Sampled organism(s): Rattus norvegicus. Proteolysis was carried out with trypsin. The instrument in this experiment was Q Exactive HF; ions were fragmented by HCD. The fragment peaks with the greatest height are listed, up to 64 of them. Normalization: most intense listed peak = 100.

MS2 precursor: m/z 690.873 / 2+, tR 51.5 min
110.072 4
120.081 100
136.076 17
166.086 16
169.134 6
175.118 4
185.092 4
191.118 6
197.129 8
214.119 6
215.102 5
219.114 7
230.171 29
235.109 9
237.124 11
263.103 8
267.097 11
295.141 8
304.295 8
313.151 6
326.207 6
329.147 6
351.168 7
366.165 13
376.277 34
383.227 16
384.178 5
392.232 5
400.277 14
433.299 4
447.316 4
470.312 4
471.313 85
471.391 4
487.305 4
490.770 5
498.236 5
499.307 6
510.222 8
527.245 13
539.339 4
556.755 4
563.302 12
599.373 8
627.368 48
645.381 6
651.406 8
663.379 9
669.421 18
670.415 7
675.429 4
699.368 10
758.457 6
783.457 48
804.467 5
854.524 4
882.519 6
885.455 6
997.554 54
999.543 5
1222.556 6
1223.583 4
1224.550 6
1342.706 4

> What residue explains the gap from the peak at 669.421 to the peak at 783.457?
They sit 114.036 apart, and that matches asparagine (N) (residue mass 114.043).

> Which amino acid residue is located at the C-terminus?
F, phenylalanine.

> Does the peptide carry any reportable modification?
Yes, record a TMT 6/10/11-plex tag on the N-terminus.

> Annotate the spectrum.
{"y1": 166.086, "y2": 237.124, "b2": 400.277, "b3": 471.313, "b5": 669.421, "b6": 783.457, "b7": 882.519, "b8": 997.554, "y2-H2O": 219.114, "b5-H2O": 651.406, "internal-NV": 214.119, "internal-VD": 215.102, "internal-DF-CO": 235.109, "internal-DF": 263.103, "internal-PTN-H2O": 295.141, "internal-PTN": 313.151, "internal-NVD": 329.147, "internal-LAPT": 383.227, "internal-PTNVD": 527.245, "imm. F": 120.081, "cleaved tag": 230.171}

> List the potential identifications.
(+229.16)-GLAPTNVDFAF, probability 99%

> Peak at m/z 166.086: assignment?
The peak at m/z 166.086 is assigned to y1, which represents the last residue (F), charge 1+.

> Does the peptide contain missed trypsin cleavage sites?
There are none.

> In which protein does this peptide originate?
Corticosteroid-binding globulin (Serpina6, P31211), residues 33 to 43.